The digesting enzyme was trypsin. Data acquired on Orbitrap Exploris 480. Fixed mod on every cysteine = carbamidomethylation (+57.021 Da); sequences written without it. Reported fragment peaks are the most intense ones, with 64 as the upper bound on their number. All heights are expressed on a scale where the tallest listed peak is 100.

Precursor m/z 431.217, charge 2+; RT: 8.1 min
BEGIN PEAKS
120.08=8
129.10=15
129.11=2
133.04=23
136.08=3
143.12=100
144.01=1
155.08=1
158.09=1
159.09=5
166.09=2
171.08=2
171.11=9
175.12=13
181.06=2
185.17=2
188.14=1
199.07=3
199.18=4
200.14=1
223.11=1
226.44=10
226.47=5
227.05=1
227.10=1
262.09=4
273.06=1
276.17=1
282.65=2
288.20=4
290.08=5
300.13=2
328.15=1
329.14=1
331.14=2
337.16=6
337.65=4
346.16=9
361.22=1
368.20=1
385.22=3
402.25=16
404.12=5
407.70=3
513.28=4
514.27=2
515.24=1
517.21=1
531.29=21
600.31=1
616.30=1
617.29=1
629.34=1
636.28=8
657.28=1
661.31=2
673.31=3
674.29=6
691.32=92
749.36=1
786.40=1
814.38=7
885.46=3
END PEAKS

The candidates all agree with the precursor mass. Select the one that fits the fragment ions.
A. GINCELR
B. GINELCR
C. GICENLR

It's C: GICENLR.

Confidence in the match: 0.99
Annotated peaks:
| m/z | ion |
|---|---|
| 175.12 | y1 |
| 288.20 | y2 |
| 402.25 | y3 |
| 531.29 | y4 |
| 691.32 | y5 |
| 346.16 | y5 2+ |
| 171.11 | b2 |
| 158.09 | y1-NH3 |
| 385.22 | y3-NH3 |
| 513.28 | y4-H2O |
| 514.27 | y4-NH3 |
| 673.31 | y5-H2O |
| 674.29 | y5-NH3 |
| 337.16 | y5-H2O 2+ |
| 337.65 | y5-NH3 2+ |
| 786.40 | y6-H2O |
| 143.12 | a2 |
| 262.09 | int(CE-CO) |
| 290.08 | int(CE) |
| 404.12 | int(CEN) |
| 517.21 | int(ICEN) |
| 129.11 | Imm-R |
| 133.04 | Imm-C(cam) |